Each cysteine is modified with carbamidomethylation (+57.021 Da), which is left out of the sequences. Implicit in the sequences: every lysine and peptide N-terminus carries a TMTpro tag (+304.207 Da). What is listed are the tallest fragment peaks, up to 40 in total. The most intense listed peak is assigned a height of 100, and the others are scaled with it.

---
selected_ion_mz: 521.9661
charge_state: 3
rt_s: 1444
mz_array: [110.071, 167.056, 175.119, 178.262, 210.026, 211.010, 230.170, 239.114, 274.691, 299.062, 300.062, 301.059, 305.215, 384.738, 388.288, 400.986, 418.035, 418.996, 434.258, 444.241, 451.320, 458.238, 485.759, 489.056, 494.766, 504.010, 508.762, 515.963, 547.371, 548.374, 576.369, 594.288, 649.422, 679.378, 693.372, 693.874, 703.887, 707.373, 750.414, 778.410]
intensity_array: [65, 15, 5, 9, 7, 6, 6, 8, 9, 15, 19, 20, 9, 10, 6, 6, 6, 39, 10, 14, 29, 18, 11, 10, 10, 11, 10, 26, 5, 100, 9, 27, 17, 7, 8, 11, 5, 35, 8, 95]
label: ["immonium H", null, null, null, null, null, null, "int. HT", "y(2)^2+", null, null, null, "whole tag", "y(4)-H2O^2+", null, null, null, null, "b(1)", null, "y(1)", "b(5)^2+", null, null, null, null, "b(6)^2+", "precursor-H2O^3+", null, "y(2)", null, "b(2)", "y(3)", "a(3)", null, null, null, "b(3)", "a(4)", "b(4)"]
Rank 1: ECLAHTPK
Conf.: 99%
Other candidates: none in contention
Chemical formula: C56[13C]14H116N14[15N]4O19S
Monoisotopic mass: 1562.8736 Da
Precursor error: +1.8 ppm
Intensity explained: 66%
Bonds covered: 7 of 7
Taxon: Mus musculus
Residues the ladder does not order: none

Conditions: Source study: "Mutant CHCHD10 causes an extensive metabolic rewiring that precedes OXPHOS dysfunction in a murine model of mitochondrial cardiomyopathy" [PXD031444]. The origin of the sample is Mus musculus. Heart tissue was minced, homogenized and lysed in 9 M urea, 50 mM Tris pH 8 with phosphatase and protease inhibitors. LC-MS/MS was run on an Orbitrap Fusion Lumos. Conditions of this sample: material: heart. Protease: trypsin. The fragmentation method was HCD, and the measurements were made on Orbitrap Fusion Lumos.